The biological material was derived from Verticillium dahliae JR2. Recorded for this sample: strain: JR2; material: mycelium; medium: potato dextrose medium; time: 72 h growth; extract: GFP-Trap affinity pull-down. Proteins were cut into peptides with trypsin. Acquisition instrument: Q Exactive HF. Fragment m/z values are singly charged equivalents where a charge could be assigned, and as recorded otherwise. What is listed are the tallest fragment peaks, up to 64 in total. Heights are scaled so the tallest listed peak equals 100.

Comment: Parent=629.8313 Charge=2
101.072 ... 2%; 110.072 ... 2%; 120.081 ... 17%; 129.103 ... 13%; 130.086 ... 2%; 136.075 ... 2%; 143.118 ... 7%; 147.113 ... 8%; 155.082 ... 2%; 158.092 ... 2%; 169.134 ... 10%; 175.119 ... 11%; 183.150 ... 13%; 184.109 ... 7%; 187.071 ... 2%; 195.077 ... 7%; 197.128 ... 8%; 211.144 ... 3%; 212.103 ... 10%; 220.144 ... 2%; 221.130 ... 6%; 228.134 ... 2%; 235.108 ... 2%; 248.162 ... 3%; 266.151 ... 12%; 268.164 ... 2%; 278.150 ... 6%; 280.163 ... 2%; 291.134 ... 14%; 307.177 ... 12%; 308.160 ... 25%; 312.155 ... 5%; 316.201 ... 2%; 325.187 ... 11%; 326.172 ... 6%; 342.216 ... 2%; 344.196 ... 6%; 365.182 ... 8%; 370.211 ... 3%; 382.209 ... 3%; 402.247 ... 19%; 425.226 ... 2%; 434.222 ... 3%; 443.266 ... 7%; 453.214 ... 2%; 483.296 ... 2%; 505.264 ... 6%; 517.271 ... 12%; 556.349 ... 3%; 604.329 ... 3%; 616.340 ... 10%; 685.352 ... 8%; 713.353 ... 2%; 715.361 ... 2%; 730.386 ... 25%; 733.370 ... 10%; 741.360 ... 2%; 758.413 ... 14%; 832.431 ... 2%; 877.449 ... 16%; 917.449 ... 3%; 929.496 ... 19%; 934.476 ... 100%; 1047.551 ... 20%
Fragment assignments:
m/z 175.119: y1+ +R
m/z 402.247: y3+ +NI
m/z 517.271: y4+ +D
m/z 616.340: y5+ +V
m/z 730.386: y6+ +N
m/z 877.449: y7+ +F
m/z 934.476: y8+ +G
m/z 1047.551: y9+ +L
m/z 212.103: b2+ +NP
m/z 325.187: b3+ +L
m/z 382.209: b4+ +G
m/z 158.092: y1-NH3+
m/z 713.353: y6-NH3+
m/z 917.449: y8-NH3+
m/z 195.077: b2-NH3+
m/z 307.177: b3-H2O+
m/z 308.160: b3-NH3+
m/z 365.182: b4-NH3+
m/z 184.109: a2+
m/z 183.150: internal-PL-CO
m/z 211.144: internal-PL
m/z 228.134: internal-NI
m/z 268.164: internal-PLG
m/z 120.081: immonium F
Peptide candidates:
1. NPLGFNVDNIR - confident
Modified residues: none
Mass error: +1.2 ppm
Matched intensity: 61%
Backbone bonds with an ion: 8 of 10
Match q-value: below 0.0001
Precursor neutral mass: 1257.648 Da